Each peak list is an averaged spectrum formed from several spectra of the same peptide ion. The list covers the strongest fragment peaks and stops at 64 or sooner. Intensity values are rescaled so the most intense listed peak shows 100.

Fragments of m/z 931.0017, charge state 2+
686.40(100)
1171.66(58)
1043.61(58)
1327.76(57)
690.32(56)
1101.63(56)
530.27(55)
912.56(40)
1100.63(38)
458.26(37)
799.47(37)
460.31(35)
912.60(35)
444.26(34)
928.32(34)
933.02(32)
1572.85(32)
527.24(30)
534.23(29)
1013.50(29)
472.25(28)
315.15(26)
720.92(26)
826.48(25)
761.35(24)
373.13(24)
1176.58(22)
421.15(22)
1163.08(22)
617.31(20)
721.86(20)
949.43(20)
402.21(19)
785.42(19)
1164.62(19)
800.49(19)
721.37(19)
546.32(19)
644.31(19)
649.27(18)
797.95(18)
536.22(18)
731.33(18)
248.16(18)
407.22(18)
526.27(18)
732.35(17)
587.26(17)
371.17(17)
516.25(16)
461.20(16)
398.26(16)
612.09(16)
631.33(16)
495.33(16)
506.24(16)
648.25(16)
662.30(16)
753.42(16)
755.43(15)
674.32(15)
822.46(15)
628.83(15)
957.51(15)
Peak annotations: 248.16: y(2) +TK, 460.31: y(4) +VL, 686.40: y(6) +PE, 799.47: y(7) +I, 912.56: y(8) +L, 1043.61: y(9) +M, 1100.63: y(10) +G, 1171.66: y(11) +A, 1327.76: y(13) +GV, 720.92: y(14)^2+ +L, 421.15: b(3) +W(ox)AM(ox), 534.23: b(4) +L, 690.32: b(6) +GV, 761.35: b(7) +A, 785.42: y(15)-H2O^2+, 527.24: b(5)-CH4SO, 506.24: a(4), 800.49: y(7) iso1
Plausible peptides:
#1 W(ox)AM(ox)LGVAGMLIPEVLTK (99%)
Modified residues: oxidation on W1 and oxidation on M3
Share of listed intensity explained: 40%
Bonds covered: 10 of 16

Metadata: The origin of the sample is Zea mays. Spectra were acquired by CID fragmentation.